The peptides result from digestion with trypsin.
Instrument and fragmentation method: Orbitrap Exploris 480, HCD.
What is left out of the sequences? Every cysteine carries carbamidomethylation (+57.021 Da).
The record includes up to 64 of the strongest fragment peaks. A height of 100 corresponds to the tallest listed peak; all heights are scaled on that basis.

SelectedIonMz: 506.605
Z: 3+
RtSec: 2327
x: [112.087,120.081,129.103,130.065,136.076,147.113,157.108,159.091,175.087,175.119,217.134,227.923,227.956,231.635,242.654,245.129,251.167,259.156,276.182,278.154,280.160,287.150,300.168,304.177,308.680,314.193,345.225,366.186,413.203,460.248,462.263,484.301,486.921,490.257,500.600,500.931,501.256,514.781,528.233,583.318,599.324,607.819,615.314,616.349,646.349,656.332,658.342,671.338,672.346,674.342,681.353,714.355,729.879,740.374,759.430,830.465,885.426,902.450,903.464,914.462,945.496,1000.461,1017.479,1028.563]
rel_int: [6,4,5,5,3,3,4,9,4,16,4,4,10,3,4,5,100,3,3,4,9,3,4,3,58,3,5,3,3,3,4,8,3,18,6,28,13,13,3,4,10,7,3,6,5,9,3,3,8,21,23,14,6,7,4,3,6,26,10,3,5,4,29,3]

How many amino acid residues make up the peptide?
12 residues long.

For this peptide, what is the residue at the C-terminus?
R (arginine).

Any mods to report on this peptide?
No.

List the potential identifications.
* RFWPSIDDGLRR: near certain, 99%

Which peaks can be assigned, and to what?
{"112.087": "Imm-R-NH3", "120.081": "Imm-F", "157.108": "y1-H2O", "159.091": "Imm-W", "175.119": "y1", "242.654": "y4-NH3²⁺", "251.167": "y4²⁺", "276.182": "a2", "287.150": "b2-NH3", "300.168": "y5-NH3²⁺", "304.177": "b2", "308.680": "y5²⁺", "314.193": "y2-NH3", "413.203": "PSID internal", "462.263": "a3", "484.301": "y4-NH3", "490.257": "b3", "500.600": "precursor-H2O³⁺", "500.931": "precursor-NH3³⁺", "514.781": "y9²⁺", "528.233": "PSIDD internal", "599.324": "y5-NH3", "607.819": "y10²⁺", "616.349": "y5", "646.349": "a5", "656.332": "b5-H2O", "672.346": "b11²⁺", "674.342": "b5", "681.353": "y11²⁺", "714.355": "y6-NH3", "885.426": "b7-NH3", "902.450": "b7", "914.462": "y8-NH3", "1000.461": "b8-NH3", "1017.479": "b8"}

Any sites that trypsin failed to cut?
The peptide has 2, after R1 and R11.

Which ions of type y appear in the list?
y1, y4, y5, y9, y10 and y11.